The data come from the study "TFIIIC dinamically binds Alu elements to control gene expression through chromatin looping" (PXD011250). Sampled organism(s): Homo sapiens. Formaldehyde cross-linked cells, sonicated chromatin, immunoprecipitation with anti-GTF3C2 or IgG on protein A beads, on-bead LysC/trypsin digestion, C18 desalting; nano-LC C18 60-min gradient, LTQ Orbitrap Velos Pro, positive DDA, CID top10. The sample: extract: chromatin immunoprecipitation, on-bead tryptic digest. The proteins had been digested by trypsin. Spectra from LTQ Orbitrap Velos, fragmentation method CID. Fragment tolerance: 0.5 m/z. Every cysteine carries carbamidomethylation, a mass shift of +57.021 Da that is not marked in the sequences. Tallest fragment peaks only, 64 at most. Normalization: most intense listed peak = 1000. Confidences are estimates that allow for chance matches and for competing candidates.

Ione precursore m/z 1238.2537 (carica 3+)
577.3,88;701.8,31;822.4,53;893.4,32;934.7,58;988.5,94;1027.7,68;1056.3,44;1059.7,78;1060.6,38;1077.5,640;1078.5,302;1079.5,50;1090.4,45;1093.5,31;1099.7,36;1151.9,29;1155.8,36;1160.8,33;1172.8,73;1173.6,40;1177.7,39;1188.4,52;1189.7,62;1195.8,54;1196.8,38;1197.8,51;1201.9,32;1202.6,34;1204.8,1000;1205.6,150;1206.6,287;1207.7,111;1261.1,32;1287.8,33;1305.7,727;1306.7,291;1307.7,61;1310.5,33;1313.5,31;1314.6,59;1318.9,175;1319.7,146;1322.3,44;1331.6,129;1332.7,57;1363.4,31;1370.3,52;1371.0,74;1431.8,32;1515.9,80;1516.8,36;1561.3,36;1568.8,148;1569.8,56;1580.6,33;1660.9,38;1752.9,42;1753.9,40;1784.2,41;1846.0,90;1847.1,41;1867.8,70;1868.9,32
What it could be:
#1 KIGYNPDTVAFVPISGWN[+0.9840]GDNM[+15.9949]LEPSANMPWFK, fairly high
#2 KIGYNPDTVAFVPISGWNGDN[+0.9840]M[+15.9949]LEPSANMPWFK, very low
Too few site-determining ions to place the modification firmly.
Elemental formula: C170H246N40O50S2
Theoretical neutral mass: 3711.7378 Da
Mass error: +0.4 ppm
Bond coverage: 11 of 32
Explained peaks for the leading candidate:
577.3,88 (y4);701.8,31 (n/a);822.4,53 (y6);893.4,32 (y7);934.7,58 (n/a);988.5,94 (b9);1027.7,68 (n/a);1056.3,44 (n/a);1059.7,78 (b10);1060.6,38 (n/a);1077.5,640 (y9);1078.5,302 (y9 M+1);1079.5,50 (n/a);1090.4,45 (n/a);1093.5,31 (n/a);1099.7,36 (y19++);1151.9,29 (n/a);1155.8,36 (n/a);1160.8,33 (n/a);1172.8,73 (n/a);1173.6,40 (n/a);1177.7,39 (n/a);1188.4,52 (n/a);1189.7,62 (n/a);1195.8,54 (n/a);1196.8,38 (n/a);1197.8,51 (b22++);1201.9,32 (n/a);1202.6,34 (n/a);1204.8,1000 (y21++);1205.6,150 (n/a);1206.6,287 (y10 or b11);1207.7,111 (n/a);1261.1,32 (n/a);1287.8,33 (n/a);1305.7,727 (b12);1306.7,291 (b12 M+1);1307.7,61 (n/a);1310.5,33 (n/a);1313.5,31 (n/a);1314.6,59 (n/a);1318.9,175 (b24++ or y23-H2O++);1319.7,146 (n/a);1322.3,44 (n/a);1331.6,129 (n/a);1332.7,57 (n/a);1363.4,31 (n/a);1370.3,52 (n/a);1371.0,74 (n/a);1431.8,32 (n/a);1515.9,80 (b14);1516.8,36 (b14 M+1);1561.3,36 (n/a);1568.8,148 (b29++);1569.8,56 (n/a);1580.6,33 (n/a);1660.9,38 (n/a);1752.9,42 (y15);1753.9,40 (y15 M+1);1784.2,41 (n/a);1846.0,90 (b17);1847.1,41 (b17 M+1);1867.8,70 (y16);1868.9,32 (y16 M+1)